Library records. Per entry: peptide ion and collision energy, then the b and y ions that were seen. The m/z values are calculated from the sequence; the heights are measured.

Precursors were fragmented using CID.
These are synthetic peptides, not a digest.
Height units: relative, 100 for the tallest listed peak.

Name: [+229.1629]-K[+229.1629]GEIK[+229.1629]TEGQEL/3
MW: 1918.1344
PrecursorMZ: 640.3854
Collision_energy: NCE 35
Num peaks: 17
322.7284 3 b2++
387.2497 41 b3++
443.7917 9 b4++
573.8320 9 y8++
575.2672 9 y5
587.4281 100 b1
622.4207 50 b5++
672.9445 12 b6++
737.4658 28 b7++
765.9766 28 b8++
773.4922 6 b3
830.0059 56 b9++
886.5762 6 b4
894.5272 22 b10++
1033.5728 6 y7
1146.6567 6 y8
1332.7208 3 y10

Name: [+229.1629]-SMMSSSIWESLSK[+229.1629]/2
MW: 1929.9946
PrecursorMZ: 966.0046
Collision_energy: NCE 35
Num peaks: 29
317.2022 19 b1
376.2757 34 y1
448.2427 36 b2
463.3078 49 y2
546.3185 2 y7++
576.3918 26 y3
579.2832 41 b3
633.3506 2 y9++
663.4238 100 y4
666.3152 34 b4
676.8666 2 y10++
742.3868 2 y11++
753.3473 47 b5
792.4664 61 y5
807.9071 9 y12++
840.3793 72 b6
953.4634 32 b7
978.5458 97 y6
1091.6299 37 y7
1139.5427 42 b8
1178.6619 39 y8
1265.6938 37 y9
1268.5852 72 b9
1352.7260 51 y10
1355.6173 26 b10
1468.7013 11 b11
1483.7664 26 y11
1555.7334 17 b12
1614.8069 19 y12

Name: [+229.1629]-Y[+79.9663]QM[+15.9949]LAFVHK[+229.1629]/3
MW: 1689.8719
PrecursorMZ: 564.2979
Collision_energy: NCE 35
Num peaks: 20
257.1710 48 y2++
306.7052 23 y3++
376.2757 59 y1
380.2394 39 y4++
415.7579 13 y5++
472.3000 5 y6++
473.1999 6 b1
513.3347 100 y2
545.8177 10 y7++
601.2584 6 b2
609.8469 3 y8++
612.4031 25 y3
658.3090 18 b8++
748.2938 19 b3
759.4715 23 y4
830.5086 4 y5
861.3779 11 b4
932.4150 34 b5
1079.4834 14 b6
1178.5519 14 b7

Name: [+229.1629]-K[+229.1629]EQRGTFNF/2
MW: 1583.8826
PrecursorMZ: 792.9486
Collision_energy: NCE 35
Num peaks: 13
499.7382 1 y8++
500.8188 7 b4++
529.3296 2 b5++
579.8534 6 b6++
587.4281 13 b1
653.3876 8 b7++
710.4091 100 b8++
716.4707 35 b2
741.3679 5 y6
844.5293 3 b3
869.4265 25 y7
998.4690 6 y8
1000.6304 2 b4

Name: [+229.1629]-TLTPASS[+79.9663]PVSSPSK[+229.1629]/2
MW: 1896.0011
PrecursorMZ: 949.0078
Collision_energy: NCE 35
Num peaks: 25
331.2179 4 b1
376.2757 11 y1
444.3019 12 b2
463.3078 2 y2
545.3496 30 b3
560.3605 25 y3
592.7917 2 y9++
642.4024 1 b4
647.3926 17 y4
676.8367 3 y11++
713.4395 8 b5
734.4246 15 y5
783.9025 3 y13++
800.4716 6 b6
833.4930 11 y6
930.5458 100 y7
1097.5441 4 y8
1163.5911 4 b9
1184.5762 4 y9
1255.6133 7 y10
1337.6552 2 b11
1352.6660 18 y11
1453.7137 4 y12
1521.7399 3 b13
1566.7977 1 y13

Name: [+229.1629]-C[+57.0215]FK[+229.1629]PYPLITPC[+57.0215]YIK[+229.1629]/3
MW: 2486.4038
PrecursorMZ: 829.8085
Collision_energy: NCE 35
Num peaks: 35
376.2757 15 y1
390.2009 2 b1
447.7672 6 b3++
455.2569 10 y5++
489.3598 11 y2
496.2936 2 b4++
505.7808 4 y6++
562.3228 1 y7++
577.8253 20 b5++
618.8648 2 y8++
626.3516 5 b6++
652.4232 10 y3
667.3912 3 y9++
682.8937 50 b7++
739.4357 63 b8++
748.9229 2 y10++
789.9595 100 b9++
797.4492 40 y11++
812.4538 14 y4
894.5272 5 b3
909.5065 70 y5
918.5013 4 b11++
976.0782 2 y12++
1000.0329 6 b12++
1010.5542 24 y6
1049.6124 2 y13++
1056.5750 5 b13++
1123.6383 7 y7
1154.6433 7 b5
1236.7223 1 y8
1333.7751 5 y9
1364.7800 2 b7
1477.8641 3 b8
1578.9119 5 b9
1593.8912 1 y11

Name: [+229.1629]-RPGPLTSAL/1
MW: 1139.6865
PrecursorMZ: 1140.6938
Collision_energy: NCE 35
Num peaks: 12
386.2713 32 b1
391.2187 1 y4
483.3241 1 b2
540.3455 5 b3
601.3555 7 y6
637.3983 2 b4
658.3770 2 y7
750.4824 7 b5
755.4298 100 y8
851.5300 7 b6
938.5621 15 b7
1009.5992 38 b8

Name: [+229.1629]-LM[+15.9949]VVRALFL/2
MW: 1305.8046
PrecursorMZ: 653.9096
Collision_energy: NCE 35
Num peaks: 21
279.1703 23 y2
343.2543 46 b1
392.2544 2 y3
409.2683 3 y7++
422.7675 27 b5++
458.2860 14 b6++
463.2915 2 y4
482.7860 30 y8++
490.2897 77 b2
514.8280 54 b7++
588.3622 100 b8++
589.3581 72 b3
619.3926 16 y5
688.4265 15 b4
718.4610 18 y6
817.5294 22 y7
844.5276 3 b5
915.5647 2 b6
964.5648 45 y8
1028.6488 11 b7
1175.7172 2 b8

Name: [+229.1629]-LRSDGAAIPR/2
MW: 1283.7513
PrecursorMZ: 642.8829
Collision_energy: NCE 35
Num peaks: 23
272.1717 34 y2
292.6794 2 y6++
343.2543 3 b1
385.2558 5 y3
393.7089 2 y8++
415.2401 3 b6++
450.7587 12 b7++
456.2929 7 y4
471.7594 17 y9++
499.3554 12 b2
507.3007 19 b8++
527.3300 5 y5
555.8271 17 b9++
584.3515 100 y6
586.3874 10 b3
699.3784 2 y7
701.4144 86 b4
786.4105 12 y8
829.4730 3 b6
900.5101 12 b7
942.5115 2 y9
1013.5941 29 b8
1110.6469 15 b9

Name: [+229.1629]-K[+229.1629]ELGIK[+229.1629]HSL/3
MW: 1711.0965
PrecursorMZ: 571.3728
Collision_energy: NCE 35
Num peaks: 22
294.2177 4 b1++
356.1928 7 y3
357.2290 3 y4++
358.7390 29 b2++
415.2810 18 b3++
442.2818 5 y6++
443.7917 28 b4++
498.8238 100 y7++
500.3338 11 b5++
563.3451 8 y8++
587.4281 3 b1
678.9627 45 b6++
713.4507 18 y4
716.4707 7 b2
747.4922 5 b7++
826.5348 3 y5
829.5547 3 b3
883.5563 13 y6
886.5762 3 b4
996.6403 7 y7
999.6603 3 b5
1125.6830 2 y8

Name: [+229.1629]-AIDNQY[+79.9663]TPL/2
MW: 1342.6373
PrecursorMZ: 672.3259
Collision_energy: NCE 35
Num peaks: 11
229.1547 39 y2
301.2073 1 b1
330.2024 7 y3
529.3184 4 b3
573.2320 5 y4
643.3613 9 b4
701.2906 1 y5
771.4199 3 b5
930.3605 2 y7
1014.4495 14 b6
1115.4972 100 b7

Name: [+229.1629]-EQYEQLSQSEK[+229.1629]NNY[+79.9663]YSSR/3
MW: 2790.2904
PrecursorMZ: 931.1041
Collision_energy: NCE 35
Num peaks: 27
359.2128 3 b1
487.2714 3 b2
512.2463 2 y4
650.3347 3 b3
670.8135 9 y8++
755.2760 2 y5
778.8508 3 y10++
779.3773 11 b4
869.3189 4 y6
886.3961 12 y12++
904.9752 100 b11++
907.4359 10 b5
942.9382 2 y13++
961.9966 8 b12++
983.3619 4 y7
1019.0181 7 b13++
1020.5200 9 b6
1071.4888 1 y15++
1107.5520 3 b7
1140.5330 5 b14++
1153.0204 3 y16++
1217.0497 1 y17++
1222.0646 5 b15++
1235.6106 3 b8
1309.0967 6 b17++
1322.6426 2 b9
1451.6852 3 b10